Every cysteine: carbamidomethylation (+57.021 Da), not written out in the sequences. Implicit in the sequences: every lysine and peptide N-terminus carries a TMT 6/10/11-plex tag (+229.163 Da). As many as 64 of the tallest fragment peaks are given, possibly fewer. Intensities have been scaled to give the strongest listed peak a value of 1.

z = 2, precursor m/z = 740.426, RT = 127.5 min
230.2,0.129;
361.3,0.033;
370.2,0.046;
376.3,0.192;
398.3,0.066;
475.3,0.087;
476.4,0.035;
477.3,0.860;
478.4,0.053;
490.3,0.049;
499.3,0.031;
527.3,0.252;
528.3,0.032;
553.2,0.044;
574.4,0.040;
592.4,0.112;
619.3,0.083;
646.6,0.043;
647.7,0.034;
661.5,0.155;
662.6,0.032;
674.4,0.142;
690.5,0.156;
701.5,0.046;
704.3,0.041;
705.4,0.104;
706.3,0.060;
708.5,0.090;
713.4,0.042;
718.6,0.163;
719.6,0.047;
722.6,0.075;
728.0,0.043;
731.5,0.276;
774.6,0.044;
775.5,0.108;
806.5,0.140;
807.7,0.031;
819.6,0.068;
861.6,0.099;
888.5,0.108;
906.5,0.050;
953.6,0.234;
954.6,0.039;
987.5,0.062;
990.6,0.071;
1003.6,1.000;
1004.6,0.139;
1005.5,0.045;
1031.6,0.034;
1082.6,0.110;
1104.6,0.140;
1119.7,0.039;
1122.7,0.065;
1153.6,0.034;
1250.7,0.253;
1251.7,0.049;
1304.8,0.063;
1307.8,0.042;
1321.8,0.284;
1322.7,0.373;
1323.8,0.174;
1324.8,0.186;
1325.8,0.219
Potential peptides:
  MEESLSVVK: 0.99
PTMs: only the fixed ones | Formula: C59[13C]8H116N12[15N]2O20S | Matched intensity: 21% | Protein: Vacuolar fusion protein CCZ1 homolog (Ccz1, Q8C1Y8) | Location: 211-219 | Measured neutral mass: 1478.837 Da | Order taken from the database: none
Identified fragments:
* 361.3 = b(1)
* 376.3 = y(1)
* 475.3 = y(2)
* 476.4 = y(2) 13C
* 490.3 = b(2)
* 574.4 = y(3)
* 619.3 = b(3)
* 661.5 = y(4)
* 662.6 = y(4) 13C
* 731.5 = p-18(2+)
* 774.6 = y(5)
* 819.6 = b(5)
* 861.6 = y(6)
* 888.5 = b(6)-18
* 906.5 = b(6)
* 987.5 = b(7)-18
* 990.6 = y(7)
* 1104.6 = b(8)
* 1119.7 = y(8)

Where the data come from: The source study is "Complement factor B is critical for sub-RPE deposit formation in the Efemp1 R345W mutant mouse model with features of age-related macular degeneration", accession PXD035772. The sample was obtained from Mus musculus. Enzyme: trypsin. Instrument: Orbitrap Fusion Lumos; fragmentation: CID. Fragment m/z values are accurate only to about 0.5.